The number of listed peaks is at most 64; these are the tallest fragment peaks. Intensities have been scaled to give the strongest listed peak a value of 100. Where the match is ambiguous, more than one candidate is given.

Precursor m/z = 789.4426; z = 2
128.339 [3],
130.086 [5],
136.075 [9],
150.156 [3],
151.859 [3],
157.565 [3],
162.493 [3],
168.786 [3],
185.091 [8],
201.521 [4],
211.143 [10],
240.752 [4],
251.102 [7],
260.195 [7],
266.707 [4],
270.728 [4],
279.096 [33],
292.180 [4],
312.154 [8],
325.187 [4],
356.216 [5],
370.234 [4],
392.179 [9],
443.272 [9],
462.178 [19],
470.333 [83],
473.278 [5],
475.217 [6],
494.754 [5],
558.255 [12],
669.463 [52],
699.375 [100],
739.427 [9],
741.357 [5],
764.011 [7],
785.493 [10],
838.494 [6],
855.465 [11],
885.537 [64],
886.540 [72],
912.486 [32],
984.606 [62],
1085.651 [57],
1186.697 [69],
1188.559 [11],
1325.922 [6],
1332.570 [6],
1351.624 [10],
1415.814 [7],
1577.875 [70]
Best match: YDITTVTDAKPLIK
Estimated confidence: 99%
Precursor mass error: -0.4 ppm; Share of listed intensity explained: 65%; Cleavages seen: 8 of 13
Identified fragments: 130.086 y1-NH3 | 136.075 imm(Y) | 211.143 internal-PL | 251.102 a2 | 260.195 y2 | 279.096 b2 | 392.179 b3 | 443.272 y8 2+ | 470.333 y4 | 475.217 b4-H2O | 669.463 y6 | 885.537 y8 | 886.540 y8 M+1 | 984.606 y9 | 1085.651 y10 | 1186.697 y11 | 1577.875 precursor

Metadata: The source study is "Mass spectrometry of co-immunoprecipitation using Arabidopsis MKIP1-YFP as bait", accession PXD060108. Taxonomy: Arabidopsis thaliana. Sample conditions: strain: Col-0; extract: anti-YFP co-immunoprecipitate. The digest was prepared with trypsin. Instrument = Q Exactive. Processing: isotope clusters collapsed and converted to charge 1; other peaks left as measured.